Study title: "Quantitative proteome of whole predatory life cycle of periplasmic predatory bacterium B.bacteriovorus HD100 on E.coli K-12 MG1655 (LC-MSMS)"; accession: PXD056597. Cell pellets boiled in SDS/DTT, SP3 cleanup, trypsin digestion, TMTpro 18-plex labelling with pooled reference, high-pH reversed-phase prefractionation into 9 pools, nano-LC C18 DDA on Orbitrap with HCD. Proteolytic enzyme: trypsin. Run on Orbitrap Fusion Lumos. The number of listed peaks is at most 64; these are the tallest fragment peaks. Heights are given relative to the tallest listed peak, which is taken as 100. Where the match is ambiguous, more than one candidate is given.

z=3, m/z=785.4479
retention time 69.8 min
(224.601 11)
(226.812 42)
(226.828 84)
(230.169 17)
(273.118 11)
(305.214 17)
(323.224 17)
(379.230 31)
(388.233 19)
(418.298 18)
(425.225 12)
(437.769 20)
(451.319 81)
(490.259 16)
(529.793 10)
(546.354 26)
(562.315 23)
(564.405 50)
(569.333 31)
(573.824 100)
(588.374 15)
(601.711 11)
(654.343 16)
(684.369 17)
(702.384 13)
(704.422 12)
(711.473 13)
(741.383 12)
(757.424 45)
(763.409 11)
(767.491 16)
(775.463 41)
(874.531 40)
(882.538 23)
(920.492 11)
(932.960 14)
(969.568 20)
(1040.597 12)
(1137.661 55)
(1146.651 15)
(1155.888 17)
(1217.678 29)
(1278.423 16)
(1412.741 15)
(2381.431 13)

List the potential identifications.
(tmtpro)-LQGTAVSNAAPASGNFLK(tmtpro)
Match probability: 99%
Alternative assignments: -

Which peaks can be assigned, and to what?
- int(SNA), 273.118
- cleaved tag, 305.214
- b1, 418.298
- y1, 451.319
- b2, 546.354
- y2, 564.405
- y8++, 569.333
- b4, 704.422
- y3, 711.473
- b5, 775.463
- b6, 874.531
- y5, 882.538
- y6, 969.568
- y7, 1040.597
- y8, 1137.661
- b9, 1146.651
- b10, 1217.678

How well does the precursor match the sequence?
Calculated m/z: 785.4490; error: -1.4 ppm.

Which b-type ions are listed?
b1, b2, b4, b5, b6, b9 and b10.

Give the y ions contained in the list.
y1, y2, y3, y5, y6, y7 and y8.